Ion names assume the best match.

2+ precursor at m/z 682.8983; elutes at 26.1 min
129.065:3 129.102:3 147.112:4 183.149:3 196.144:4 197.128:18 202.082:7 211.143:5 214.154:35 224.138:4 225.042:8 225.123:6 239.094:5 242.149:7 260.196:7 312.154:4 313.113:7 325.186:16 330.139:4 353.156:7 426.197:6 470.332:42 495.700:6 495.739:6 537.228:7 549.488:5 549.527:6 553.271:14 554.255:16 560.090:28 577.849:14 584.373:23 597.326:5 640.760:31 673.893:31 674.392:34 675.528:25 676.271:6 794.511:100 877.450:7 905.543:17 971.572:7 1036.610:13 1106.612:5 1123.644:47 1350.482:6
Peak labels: 147.112 (y1 +K), 260.196 (y2 +L), 470.332 (y4 +PL), 584.373 (y5 +N), 794.511 (y7 +PI), 1036.610 (y9 +NQ), 1123.644 (y10 +S), 242.149 (b2 +QI), 129.102 (y1-H2O), 905.543 (y8-NH3), 1106.612 (y10-NH3), 224.138 (b2-H2O), 225.123 (b2-NH3), 312.154 (b3-NH3), 426.197 (b4-NH3), 553.271 (b5-H2O), 554.255 (b5-NH3), 877.450 (b8-H2O), 214.154 (a2), 673.893 (precursor-H2O++), 183.149 (int PI-CO), 202.082 (int SN), 211.143 (int PI), 325.186 (int PIN), 330.139 (int SNQ), 674.392 (precursor-H2O++ isotope)
Shortlist: {"QISNQPINPLLK": "99%"}
Mods: none | Formula: C61H105N17O18 | Calculated mass: 1363.7823 Da | Mass error: -0.2 ppm | Intensity explained: 69% | Bond coverage: 7 of 11 | Taxon: Spironucleus salmonicida | Precursor neutral mass: 1363.782 Da

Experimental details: Source organism: Spironucleus salmonicida. The sample: extract: native anti-HA co-immunoprecipitation eluate. Digestion was done with trypsin. Acquisition instrument: Orbitrap Fusion Lumos.